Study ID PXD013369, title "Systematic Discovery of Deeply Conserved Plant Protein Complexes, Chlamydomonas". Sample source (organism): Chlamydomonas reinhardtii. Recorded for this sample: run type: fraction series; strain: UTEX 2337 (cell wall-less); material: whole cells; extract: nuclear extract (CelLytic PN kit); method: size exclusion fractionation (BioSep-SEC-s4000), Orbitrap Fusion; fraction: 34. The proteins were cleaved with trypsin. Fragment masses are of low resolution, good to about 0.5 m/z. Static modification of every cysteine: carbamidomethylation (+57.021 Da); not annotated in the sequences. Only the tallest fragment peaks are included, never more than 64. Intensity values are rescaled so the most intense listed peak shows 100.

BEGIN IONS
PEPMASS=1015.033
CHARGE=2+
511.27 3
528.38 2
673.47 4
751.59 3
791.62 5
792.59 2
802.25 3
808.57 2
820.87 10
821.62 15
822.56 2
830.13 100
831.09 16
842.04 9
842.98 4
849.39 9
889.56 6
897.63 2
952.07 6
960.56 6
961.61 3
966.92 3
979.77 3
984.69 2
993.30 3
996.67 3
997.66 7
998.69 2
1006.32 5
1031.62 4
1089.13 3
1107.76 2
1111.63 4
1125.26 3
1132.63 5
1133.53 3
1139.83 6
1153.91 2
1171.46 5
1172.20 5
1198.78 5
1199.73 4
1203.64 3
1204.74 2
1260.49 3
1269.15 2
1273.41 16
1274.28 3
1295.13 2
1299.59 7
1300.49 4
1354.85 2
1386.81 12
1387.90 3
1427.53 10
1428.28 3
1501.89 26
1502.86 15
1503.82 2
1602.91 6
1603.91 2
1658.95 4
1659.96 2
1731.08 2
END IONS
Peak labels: y6 (673.47) | y8 (889.56) | y9 (960.56) | y10 (1031.62) | y11 (1132.63) | y12 (1203.64) | y15 (1501.89) | y15++ (751.59) | y16 (1602.91) | y17 (1731.08) | b5 (528.38) | b9 (897.63) | y14-H2O (1386.81) | b5-NH3 (511.27) | b8-H2O (808.57) | y9 isotope (961.61) | y11 isotope (1133.53) | y12 isotope (1204.74) | y14-H2O isotope (1387.90) | y15 isotope (1502.86) | y16 isotope (1603.91)
Plausible peptides: {"KAVQTPSNATAASELQSLGR": "99%"}
Modified residues: none
Chemical formula: C84H145N27O31
Share of listed intensity explained: 27%
Bond coverage: 9 of 19
Organism: Chlamydomonas reinhardtii